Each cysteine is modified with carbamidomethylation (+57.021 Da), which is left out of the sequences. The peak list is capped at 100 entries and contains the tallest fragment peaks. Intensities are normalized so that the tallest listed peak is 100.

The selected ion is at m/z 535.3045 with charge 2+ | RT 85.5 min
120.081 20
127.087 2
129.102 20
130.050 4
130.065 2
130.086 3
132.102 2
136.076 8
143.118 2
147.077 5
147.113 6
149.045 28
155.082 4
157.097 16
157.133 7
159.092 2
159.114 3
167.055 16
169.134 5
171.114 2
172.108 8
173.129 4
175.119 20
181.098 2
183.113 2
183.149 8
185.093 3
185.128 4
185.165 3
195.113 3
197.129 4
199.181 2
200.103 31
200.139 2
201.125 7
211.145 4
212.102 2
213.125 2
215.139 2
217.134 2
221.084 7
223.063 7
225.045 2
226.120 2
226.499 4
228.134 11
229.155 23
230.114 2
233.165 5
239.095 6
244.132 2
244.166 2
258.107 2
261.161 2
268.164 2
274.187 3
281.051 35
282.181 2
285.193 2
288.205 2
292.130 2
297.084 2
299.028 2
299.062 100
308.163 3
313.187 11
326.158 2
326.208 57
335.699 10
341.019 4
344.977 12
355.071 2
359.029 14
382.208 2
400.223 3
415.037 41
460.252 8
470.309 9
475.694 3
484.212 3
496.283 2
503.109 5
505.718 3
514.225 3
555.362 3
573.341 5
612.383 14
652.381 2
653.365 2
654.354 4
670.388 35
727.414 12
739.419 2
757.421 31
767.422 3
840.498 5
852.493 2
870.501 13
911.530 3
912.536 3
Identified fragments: 175.119 y1 +R, 460.252 y4 +GID, 573.341 y5 +L, 670.388 y6 +P, 335.699 y6++, 757.421 y7 +S, 870.501 y8 +L, 200.103 b2 +(carb)-GV, 313.187 b3 +L, 400.223 b4 +S, 652.381 y6-H2O, 653.365 y6-NH3, 852.493 y8-H2O, 382.208 b4-H2O, 172.108 a2, 285.193 a3, 268.164 internal PLG
Ranking: {"(carb)-GVLSPLGIDR": "80%"}
Measured neutral mass: 1068.594 Da

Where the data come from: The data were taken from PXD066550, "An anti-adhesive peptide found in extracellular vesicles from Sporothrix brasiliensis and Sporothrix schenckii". Sample origin: Sporothrix sp. enzyme=trypsin. How were the spectra acquired? On Orbitrap Exploris 480, using HCD.